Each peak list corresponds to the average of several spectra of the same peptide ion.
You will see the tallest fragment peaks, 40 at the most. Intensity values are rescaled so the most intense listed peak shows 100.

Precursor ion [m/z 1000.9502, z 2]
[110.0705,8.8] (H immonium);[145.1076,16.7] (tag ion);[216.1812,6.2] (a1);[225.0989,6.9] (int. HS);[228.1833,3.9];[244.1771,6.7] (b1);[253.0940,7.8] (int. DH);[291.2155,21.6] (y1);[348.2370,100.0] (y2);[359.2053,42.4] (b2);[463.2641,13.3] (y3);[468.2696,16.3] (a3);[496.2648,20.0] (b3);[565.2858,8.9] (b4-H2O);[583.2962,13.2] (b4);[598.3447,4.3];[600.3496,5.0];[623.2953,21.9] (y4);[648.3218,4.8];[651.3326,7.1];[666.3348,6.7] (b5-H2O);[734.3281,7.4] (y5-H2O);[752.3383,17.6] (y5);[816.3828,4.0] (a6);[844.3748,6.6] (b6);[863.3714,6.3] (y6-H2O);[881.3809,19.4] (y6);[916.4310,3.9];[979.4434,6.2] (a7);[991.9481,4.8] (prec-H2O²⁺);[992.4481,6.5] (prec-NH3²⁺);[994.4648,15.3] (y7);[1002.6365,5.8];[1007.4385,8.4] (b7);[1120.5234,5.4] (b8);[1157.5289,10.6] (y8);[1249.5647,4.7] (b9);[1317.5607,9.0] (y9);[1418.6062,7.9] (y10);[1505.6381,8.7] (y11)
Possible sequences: {"(+144.10)-VDHSTC(+57.02)YLEEC(+57.02)DGK(+144.10)": "99%"}
Theoretical neutral mass: 1999.8859 Da
Backbone bonds with an ion: 13 of 13
Order taken from the database: none

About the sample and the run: Origin (species): Plasmodium falciparum. The spectra were recorded with HCD fragmentation.